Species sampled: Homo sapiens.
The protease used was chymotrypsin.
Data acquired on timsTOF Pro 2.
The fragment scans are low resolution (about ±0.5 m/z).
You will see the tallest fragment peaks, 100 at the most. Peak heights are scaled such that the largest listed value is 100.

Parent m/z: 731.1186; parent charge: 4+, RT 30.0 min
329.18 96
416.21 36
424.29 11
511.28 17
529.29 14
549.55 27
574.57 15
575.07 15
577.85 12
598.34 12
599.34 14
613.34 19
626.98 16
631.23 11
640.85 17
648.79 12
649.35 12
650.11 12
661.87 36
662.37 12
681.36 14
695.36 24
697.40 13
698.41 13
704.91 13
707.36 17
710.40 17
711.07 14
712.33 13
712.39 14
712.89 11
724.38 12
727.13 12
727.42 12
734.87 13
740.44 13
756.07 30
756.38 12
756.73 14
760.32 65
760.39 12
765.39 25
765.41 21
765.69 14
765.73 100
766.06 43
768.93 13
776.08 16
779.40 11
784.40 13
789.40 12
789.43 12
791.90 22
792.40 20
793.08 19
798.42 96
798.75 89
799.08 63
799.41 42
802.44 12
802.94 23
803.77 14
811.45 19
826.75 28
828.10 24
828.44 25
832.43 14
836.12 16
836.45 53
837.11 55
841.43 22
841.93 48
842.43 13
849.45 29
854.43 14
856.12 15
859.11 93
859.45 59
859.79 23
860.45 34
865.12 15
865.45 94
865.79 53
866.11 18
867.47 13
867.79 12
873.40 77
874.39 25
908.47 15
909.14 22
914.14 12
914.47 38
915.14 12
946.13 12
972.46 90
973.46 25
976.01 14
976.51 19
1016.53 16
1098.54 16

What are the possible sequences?
KNSDEADLVPAKEANVKC[Carbamidomethyl]PQVVISFY (0.99)

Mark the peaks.
329.18 = y2, 416.21 = y3, 529.29 = y4, 727.42 = y6, 760.32 = b7, 873.40 = b8, 972.46 = b9, 734.87 = b14^2, 791.90 = b15^2, 841.43 = b16^2, 765.73 = b21^3, 798.42 = b22^3, 836.45 = b23^3, 914.47 = b25^3, 511.28 = y4-H2O, 874.39 = b8 iso1, 973.46 = b9 iso1

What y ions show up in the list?
y2, y3, y4 and y6.

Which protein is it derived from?
Chromobox protein homolog 1 (CBX1, P83916), residues 139 to 164.

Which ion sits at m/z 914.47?
The peak at m/z 914.47 is b25^3: the first 25 residues (KNSDEADLVPAKEANVKCPQVVISF), charge 3+.